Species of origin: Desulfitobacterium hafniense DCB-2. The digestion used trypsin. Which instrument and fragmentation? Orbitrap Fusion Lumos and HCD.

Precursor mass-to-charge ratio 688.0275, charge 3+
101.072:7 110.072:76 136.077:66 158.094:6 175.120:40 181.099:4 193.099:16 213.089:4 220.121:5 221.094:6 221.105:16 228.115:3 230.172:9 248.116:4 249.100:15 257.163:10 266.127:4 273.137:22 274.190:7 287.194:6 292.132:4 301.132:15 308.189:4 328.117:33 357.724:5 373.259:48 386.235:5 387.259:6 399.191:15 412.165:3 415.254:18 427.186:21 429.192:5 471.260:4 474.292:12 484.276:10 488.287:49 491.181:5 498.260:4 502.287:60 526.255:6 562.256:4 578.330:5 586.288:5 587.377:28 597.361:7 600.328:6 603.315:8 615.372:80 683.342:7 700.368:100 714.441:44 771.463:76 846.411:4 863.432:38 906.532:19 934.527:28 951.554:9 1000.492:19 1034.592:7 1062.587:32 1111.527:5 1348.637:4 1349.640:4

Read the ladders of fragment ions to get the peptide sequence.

Precursor (3+) at m/z 688.0275: neutral mass 2061.061 Da.

y ions: C-terminus first, starting mass water plus a proton (19.018):
y1 175.120: +156.102 = R
y2 274.190: +99.070 = V
y3 373.259: +99.069 = V
y4 488.287: +115.028 = D
y5 603.315: +115.028 = D
y6 700.368: +97.053 = P
y7 863.432: +163.064 = Y
y8 1000.492: +137.060 = H
y 1348.637: +348.145 = a gap, left open
MH+ - last y ion: 713.43 = a gap, left open

Reading from the N-terminal end, the b series starts at a proton (1.007):
b1 287.194: +286.187 = G with the terminal +229.16
b2 415.254: +128.060 = Q
b3 502.287: +87.033 = S
b4 615.372: +113.085 = L/I
b5 714.441: +99.069 = V
b6 771.463: +57.022 = G
b7 934.527: +163.064 = Y
b8 1062.587: +128.060 = Q

The assignment is [TMT6plex]-GQSLVGYQHYPDDVVR, and calculation gives its mass as 2061.048 Da. The mass differences alone cannot distinguish L from I.

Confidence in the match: near certain, 99%
Identified fragments: 700.368 -> y6 | 615.372 -> b4 | 771.463 -> b6 | 110.072 -> immonium H | 136.077 -> immonium Y | 502.287 -> b3 | 488.287 -> y4 | 373.259 -> y3 | 714.441 -> b5 | 175.120 -> y1 | 863.432 -> y7 | 328.117 -> internal PDD | 1062.587 -> b8 | 934.527 -> b7 | 587.377 -> a4 | 273.137 -> internal HY-CO | 427.186 -> internal PDDV | 1000.492 -> y8 | 906.532 -> a7 | 415.254 -> b2 | 193.099 -> internal GY-CO | 301.132 -> internal HY | 474.292 -> a3 | 257.163 -> y2-NH3 | 484.276 -> b3-H2O | 230.172 -> whole tag | 603.315 -> y5 | 1034.592 -> a8 | 683.342 -> y6-NH3 | 274.190 -> y2 | 101.072 -> immonium Q | 597.361 -> b4-H2O | 287.194 -> b1 | 600.328 -> b9 2+ | 221.094 -> internal GY | 158.094 -> y1-NH3 | 387.259 -> a2 | 526.255 -> internal PDDVV | 429.192 -> internal YQH | 586.288 -> y5-NH3 | 491.181 -> internal YPDD | 1111.527 -> y9-NH3 | 213.089 -> internal PD | 846.411 -> y7-NH3 | 292.132 -> internal YQ | 1349.640 -> y11 M+1 | 266.127 -> internal QH | 1348.637 -> y11 | 471.260 -> y4-NH3